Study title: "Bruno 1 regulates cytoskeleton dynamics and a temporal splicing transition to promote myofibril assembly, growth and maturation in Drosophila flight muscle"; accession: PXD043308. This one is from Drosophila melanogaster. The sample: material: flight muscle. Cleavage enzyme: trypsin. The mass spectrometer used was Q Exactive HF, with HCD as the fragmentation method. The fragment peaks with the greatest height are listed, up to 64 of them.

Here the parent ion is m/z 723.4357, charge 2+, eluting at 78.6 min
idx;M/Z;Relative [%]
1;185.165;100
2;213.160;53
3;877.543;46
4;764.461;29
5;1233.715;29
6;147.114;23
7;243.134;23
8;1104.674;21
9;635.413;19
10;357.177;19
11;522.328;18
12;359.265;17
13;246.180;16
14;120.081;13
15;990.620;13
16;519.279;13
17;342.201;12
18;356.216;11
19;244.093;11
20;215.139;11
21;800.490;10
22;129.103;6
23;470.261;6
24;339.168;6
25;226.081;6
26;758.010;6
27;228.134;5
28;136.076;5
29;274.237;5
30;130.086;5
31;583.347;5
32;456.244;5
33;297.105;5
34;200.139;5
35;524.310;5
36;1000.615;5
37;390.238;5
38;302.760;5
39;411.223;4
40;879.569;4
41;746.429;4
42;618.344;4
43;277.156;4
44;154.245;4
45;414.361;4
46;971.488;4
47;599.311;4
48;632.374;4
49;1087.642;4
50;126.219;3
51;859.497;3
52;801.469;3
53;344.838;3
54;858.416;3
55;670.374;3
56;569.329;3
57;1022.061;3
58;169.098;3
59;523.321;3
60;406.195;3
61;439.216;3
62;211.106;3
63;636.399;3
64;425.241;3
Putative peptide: VLENLLELYLVK - 99%
Elemental formula: C69H116N14O19
Precursor error: +1.9 ppm
Bonds covered: 10 of 11
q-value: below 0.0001
Source protein: Acyl-coenzyme A oxidase (Acox57D-p, Q7K0I0)
Order taken from the database: V1-L2
Peaks accounted for:
129.103	y1-H2O+
130.086	y1-NH3+
136.076	imm. Y
147.114	y1+
185.165	a2+
200.139	int NL-CO
213.160	b2+
215.139	int LE-CO
226.081	int EN-H2O
228.134	int NL
243.134	int LE
244.093	int EN
246.180	y2+
277.156	int LY
339.168	int LEN-H2O
342.201	b3+
356.216	int LLE
357.177	int LEN
359.265	y3+
390.238	int LYL
406.195	int ELY
439.216	b4-NH3+
456.244	b4+
470.261	int LENL
519.279	int LELY
522.328	y4+
569.329	b5+
635.413	y5+
764.461	y6+
877.543	y7+
990.620	y8+
1087.642	y9-NH3+
1104.674	y9+
1233.715	y10+